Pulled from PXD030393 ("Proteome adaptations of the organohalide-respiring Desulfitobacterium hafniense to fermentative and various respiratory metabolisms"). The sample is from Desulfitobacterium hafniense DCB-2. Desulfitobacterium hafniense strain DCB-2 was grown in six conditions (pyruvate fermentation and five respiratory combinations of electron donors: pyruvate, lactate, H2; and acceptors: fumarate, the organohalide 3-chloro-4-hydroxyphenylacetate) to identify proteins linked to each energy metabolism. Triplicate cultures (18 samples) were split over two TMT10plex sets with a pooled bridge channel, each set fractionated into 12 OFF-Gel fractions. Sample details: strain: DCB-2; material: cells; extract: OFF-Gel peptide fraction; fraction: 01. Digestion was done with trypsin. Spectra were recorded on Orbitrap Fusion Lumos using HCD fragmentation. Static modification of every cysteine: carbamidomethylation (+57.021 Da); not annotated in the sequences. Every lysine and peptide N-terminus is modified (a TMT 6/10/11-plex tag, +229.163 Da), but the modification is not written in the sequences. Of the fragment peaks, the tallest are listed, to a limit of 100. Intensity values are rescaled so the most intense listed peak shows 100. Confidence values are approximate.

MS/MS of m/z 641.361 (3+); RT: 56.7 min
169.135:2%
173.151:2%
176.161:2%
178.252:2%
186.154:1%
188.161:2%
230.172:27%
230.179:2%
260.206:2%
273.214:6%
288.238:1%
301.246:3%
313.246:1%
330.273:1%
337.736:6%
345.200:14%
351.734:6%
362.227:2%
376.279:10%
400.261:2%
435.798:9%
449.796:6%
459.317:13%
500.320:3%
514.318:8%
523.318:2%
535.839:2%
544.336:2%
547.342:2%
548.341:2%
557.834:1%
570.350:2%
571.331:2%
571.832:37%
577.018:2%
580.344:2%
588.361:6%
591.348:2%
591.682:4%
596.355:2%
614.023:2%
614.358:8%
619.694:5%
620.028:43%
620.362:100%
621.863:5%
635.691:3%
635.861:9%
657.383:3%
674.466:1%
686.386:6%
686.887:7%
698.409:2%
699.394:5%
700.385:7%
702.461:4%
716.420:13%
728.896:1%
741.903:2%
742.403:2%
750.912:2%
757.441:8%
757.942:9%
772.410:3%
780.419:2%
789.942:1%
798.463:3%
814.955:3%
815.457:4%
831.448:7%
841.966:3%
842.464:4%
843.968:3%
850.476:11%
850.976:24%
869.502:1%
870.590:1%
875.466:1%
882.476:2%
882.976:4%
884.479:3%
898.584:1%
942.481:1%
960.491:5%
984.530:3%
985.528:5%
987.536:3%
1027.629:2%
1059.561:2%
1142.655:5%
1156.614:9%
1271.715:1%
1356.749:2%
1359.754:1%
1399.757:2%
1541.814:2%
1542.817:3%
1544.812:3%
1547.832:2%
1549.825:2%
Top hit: DKPVEDQQ[+0.9840]M[+15.9949]K [moderate]; or DKPVEDQ[+0.9840]QM[+15.9949]K [very weak]
The fragments leave the site open.
Species: Desulfitobacterium hafniense
Fragment assignments for the first candidate: 230.172: tag ion | 345.200: b1 | 351.734: b2++ | 376.279: y1 | 400.261: b3++ | 449.796: b4++ | 459.317: y2-CH4SO | 514.318: b5++ | 523.318: y2 | 571.832: b6++ | 588.361: y3-CH4SO | 620.028: precursor-CH4SO+++ | 635.691: precursor-NH3+++ | 635.861: b7++ | 674.466: a2 | 700.385: b8++ | 702.461: b2 | 716.420: y4-CH4SO | 780.419: y4 | 831.448: y5-CH4SO | 870.590: a4 | 898.584: b4 | 960.491: y6-CH4SO | 1027.629: b5 | 1059.561: y7-CH4SO | 1142.655: b6 | 1156.614: y8-CH4SO | 1399.757: b8